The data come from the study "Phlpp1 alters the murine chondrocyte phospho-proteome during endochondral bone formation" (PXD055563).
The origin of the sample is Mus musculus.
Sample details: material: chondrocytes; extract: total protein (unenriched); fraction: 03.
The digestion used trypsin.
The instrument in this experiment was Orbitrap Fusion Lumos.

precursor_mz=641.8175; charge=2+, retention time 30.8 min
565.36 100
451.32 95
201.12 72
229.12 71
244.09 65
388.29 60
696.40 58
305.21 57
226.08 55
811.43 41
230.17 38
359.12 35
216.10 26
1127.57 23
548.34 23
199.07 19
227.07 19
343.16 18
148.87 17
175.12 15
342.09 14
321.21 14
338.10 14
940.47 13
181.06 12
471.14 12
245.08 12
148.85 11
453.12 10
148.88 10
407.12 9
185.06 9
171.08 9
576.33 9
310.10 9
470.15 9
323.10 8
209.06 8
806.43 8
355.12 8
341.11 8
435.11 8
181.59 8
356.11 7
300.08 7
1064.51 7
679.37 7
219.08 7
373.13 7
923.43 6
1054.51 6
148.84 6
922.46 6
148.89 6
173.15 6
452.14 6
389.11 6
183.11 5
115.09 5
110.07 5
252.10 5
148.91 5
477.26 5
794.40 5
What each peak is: y1 451.32; y2 565.36; y3 696.40; y4 811.43; y5 940.47; y6 1054.51; b2 229.12; b3 343.16; y2-NH3 548.34; y3-NH3 679.37; y4-NH3 794.40; y5-H2O 922.46; a2 201.12; int. EN-CO 216.10; int. EN-H2O 226.08; int. ED-H2O 227.07; int. EN 244.09; int. ED 245.08; int. NED-H2O 341.11; int. ENE-H2O 355.12; int. NED 359.12; int. ENE 373.13; cleaved tag 305.21
Suggested sequence: VENEDMNK(+304.21)
Probability correct: 99%
Chemical formula: C46[13C]7H88N12[15N]2O20S
Calculated monoisotopic mass: 1281.6196 Da
Precursor error: +0.7 ppm
Protein's organism: Mus musculus
Order taken from the database: V1-E2